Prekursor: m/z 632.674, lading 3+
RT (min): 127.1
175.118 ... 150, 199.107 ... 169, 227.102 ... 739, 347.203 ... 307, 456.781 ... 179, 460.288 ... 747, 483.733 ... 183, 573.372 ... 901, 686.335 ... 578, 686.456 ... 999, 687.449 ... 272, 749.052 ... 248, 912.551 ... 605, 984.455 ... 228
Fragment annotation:
m/z 686.456: y6
m/z 573.372: y5
m/z 460.288: y4
m/z 227.102: internal PE
m/z 912.551: y8
m/z 686.335: b6
m/z 347.203: y3
m/z 984.455: b9
m/z 483.733: b9-H2O^2
m/z 456.781: y8^2
m/z 199.107: internal PE-CO
m/z 175.118: y1
Leading candidate: AKLEEDPSNPELILTAR (0.90)
Formula: C82H138N22O29 | Calculated monoisotopic mass: 1895.0000 Da | Bond coverage: 7 of 16 | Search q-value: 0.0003 | Neutral mass: 1895.000 Da

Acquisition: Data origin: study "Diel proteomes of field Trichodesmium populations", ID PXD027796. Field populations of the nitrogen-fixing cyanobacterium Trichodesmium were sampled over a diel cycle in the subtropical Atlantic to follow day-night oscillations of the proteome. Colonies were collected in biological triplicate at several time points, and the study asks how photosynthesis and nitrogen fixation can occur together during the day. Recorded for this sample: organism: Trichodesmium; material: colonies of mixed morphology; setting: open ocean surface, subtropical Atlantic; extract: SDS protein extract, tryptic digest. Digest: trypsin. The peptides were measured on Q Exactive HF.